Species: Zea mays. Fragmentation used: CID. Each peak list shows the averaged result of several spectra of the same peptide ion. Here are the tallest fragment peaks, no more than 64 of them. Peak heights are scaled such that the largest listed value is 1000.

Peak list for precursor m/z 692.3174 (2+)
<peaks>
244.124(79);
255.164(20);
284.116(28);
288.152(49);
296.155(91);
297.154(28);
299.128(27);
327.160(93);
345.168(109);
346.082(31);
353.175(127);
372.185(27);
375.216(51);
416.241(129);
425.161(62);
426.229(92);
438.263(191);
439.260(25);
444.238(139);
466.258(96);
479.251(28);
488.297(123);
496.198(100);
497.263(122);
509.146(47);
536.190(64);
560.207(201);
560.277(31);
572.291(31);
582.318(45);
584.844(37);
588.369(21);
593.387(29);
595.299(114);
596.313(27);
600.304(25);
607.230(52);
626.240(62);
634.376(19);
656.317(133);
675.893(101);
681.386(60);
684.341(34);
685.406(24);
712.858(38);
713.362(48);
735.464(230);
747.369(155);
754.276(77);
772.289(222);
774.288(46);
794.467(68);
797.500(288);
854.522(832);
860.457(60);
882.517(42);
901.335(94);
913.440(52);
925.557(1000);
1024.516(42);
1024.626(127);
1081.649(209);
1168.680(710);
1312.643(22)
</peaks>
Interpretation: QIAGLEPDPDAEE (confidence 90%)
Mods: none | Calculated monoisotopic mass: 1382.6202 Da | Residues the ladder does not order: Q1-L5, P7-D8, P9-E13
Matched peaks: y5 (560.207), y7 (772.289), y8 (901.335), y7-H2O (754.276), b3-NH3 (296.155), b4-NH3 (353.175), b5-NH3 (466.258), b6-NH3 (595.299), b3-NH3 isotope (297.154)